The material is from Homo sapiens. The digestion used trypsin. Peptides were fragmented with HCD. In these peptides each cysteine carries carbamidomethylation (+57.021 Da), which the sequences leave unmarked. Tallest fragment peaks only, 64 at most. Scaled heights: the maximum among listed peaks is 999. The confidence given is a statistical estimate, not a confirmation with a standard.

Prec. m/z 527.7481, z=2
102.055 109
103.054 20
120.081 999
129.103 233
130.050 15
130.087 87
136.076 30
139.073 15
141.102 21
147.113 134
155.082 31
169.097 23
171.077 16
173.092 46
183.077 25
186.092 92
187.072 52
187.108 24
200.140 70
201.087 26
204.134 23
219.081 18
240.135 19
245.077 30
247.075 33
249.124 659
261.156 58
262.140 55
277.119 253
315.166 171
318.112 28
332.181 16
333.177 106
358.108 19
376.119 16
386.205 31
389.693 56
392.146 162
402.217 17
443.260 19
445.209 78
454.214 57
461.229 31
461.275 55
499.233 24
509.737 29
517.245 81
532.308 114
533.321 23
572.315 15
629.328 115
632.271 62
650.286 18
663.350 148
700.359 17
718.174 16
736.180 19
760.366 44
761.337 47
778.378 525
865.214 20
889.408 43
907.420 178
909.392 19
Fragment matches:
147.113,y1
262.140,y2
333.177,y3
461.275,y4
532.308,y5
663.350,y6
332.181,y6++
778.378,y7
389.693,y7++
907.420,y8
454.214,y8++
277.119,b2
392.146,b3
129.103,y1-H2O
130.087,y1-NH3
315.166,y3-H2O
443.260,y4-H2O
760.366,y7-H2O
889.408,y8-H2O
445.209,y8-H2O++
249.124,a2
187.072,internal AD
200.140,internal AK
219.081,internal DM-CO
245.077,internal ED
247.075,internal DM
318.112,internal DMA
358.108,internal EDM-H2O
376.119,internal EDM
386.205,internal AKAD
402.217,internal MAKA
102.055,immonium E
120.081,immonium F
Best candidate: FEDMAKADK
Confidence: almost certain, 99%
Mods: none; Calculated monoisotopic mass: 1053.4801 Da; Precursor error: +1.5 ppm; Intensity explained: 82%; Residues whose order the peaks leave open: none